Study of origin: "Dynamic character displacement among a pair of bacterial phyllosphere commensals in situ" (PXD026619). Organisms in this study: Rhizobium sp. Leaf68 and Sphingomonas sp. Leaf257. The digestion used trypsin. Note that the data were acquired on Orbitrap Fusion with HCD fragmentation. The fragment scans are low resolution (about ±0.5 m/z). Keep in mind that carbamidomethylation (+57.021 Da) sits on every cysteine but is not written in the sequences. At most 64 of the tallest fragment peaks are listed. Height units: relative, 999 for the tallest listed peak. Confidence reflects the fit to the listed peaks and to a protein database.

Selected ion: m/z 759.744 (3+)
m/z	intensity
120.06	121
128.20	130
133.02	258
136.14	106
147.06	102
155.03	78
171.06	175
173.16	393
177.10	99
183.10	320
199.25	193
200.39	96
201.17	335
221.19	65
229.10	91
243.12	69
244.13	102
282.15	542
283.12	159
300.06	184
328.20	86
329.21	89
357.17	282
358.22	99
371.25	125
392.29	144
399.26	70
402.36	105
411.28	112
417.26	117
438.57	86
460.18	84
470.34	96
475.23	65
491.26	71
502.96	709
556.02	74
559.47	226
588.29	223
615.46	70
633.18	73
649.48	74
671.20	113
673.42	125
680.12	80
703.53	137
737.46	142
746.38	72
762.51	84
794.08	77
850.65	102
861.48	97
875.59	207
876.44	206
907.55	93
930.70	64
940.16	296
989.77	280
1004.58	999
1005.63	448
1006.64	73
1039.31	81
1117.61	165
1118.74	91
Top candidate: VTVVEYLDQILPGFDGEVRK
Estimated confidence: 99%
Elemental formula: C104H165N25O32; Matched intensity: 65%; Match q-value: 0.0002; Order not shown by the fragments: V1-T2, G16-E17, V18-R19
Fragment annotation:
120.06 imm. F
136.14 imm. Y
147.06 y(1)+
173.16 a(2)+
183.10 b(2)-H2O+
201.17 b(2)+
282.15 b(3)-H2O+
300.06 b(3)+
371.25 a(4)+
399.26 b(4)+
402.36 y(3)+
411.28 y(11)+++
502.96 y(9)++
559.47 y(10)++
588.29 y(5)+
673.42 b(6)-H2O+
680.12 y(12)++
703.53 y(6)+
737.46 y(13)++
794.08 y(14)++
850.65 y(7)+
875.59 y(15)++
907.55 y(8)+
940.16 y(16)++
989.77 y(17)++
1004.58 y(9)+
1005.63 y(9)+ isotope
1039.31 y(18)++
1117.61 y(10)+
1118.74 y(10)+ isotope